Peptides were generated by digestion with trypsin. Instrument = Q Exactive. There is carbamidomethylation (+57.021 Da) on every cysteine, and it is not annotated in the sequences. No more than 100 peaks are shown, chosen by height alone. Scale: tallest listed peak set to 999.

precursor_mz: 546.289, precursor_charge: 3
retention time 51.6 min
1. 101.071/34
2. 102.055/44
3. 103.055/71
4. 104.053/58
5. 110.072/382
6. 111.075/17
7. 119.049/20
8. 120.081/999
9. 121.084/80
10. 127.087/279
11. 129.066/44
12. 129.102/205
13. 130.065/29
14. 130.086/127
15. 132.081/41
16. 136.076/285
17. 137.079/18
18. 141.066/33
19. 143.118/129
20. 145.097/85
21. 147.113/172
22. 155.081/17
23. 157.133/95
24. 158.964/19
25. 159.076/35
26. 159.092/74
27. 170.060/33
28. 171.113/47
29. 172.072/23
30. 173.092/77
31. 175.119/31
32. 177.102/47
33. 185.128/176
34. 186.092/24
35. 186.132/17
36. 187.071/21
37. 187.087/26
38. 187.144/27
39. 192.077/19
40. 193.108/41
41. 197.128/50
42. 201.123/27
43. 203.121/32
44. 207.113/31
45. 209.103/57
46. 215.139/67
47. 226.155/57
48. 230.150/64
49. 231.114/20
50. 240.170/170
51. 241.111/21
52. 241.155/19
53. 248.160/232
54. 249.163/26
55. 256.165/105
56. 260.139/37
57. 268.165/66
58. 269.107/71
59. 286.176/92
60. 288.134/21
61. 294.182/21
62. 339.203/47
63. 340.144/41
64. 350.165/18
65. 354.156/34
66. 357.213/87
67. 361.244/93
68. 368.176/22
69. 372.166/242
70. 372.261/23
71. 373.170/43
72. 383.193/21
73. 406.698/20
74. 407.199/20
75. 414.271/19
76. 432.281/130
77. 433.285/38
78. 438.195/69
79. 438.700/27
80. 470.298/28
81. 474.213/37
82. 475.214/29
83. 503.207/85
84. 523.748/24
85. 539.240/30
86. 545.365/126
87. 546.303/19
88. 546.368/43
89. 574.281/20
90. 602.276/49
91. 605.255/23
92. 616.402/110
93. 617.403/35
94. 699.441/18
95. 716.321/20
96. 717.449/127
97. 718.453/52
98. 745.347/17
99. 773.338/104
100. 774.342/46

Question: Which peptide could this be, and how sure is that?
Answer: YAHMVNGFTALALTK, 99%

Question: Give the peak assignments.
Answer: imm(M) = 104.05; imm(H) = 110.07; imm(H) isotope = 111.08; imm(F) = 120.08; imm(F) isotope = 121.08; y1-H2O = 129.10; y1-NH3 = 130.09; imm(Y) = 136.08; imm(Y) isotope = 137.08; internal TA-CO = 145.10; y1 = 147.11; internal TA-H2O = 155.08; internal AL-CO = 157.13; internal NG = 172.07; internal TA = 173.09; internal AL = 185.13; internal AL isotope = 186.13; internal LT-CO = 187.14; internal LT-H2O = 197.13; internal MV-CO = 203.12; a2 = 207.11; internal AH = 209.10; internal LT = 215.14; y2-H2O = 230.15; internal MV = 231.11; internal HM-CO = 241.11; y2 = 248.16; y2 isotope = 249.16; internal ALA = 256.17; internal TAL-H2O = 268.17; internal HM = 269.11; internal TAL = 286.18; internal AHM = 340.14; b3-H2O = 354.16; internal TALA = 357.21; y3 = 361.24; internal HMV = 368.18; b3 = 372.17; b3 isotope = 373.17; y4-H2O = 414.27; y4 = 432.28; y4 isotope = 433.29; a4 = 475.21; b4 = 503.21; a5 = 574.28; b5 = 602.28; y6 = 616.40; y6 isotope = 617.40; y7-H2O = 699.44; b6 = 716.32; y7 = 717.45; y7 isotope = 718.45; a7 = 745.35; b7 = 773.34; b7 isotope = 774.34

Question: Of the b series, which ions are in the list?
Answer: b3, b4, b5, b6 and b7.

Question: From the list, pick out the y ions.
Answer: y1, y2, y3, y4, y6 and y7.

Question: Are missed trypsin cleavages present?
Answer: Zero.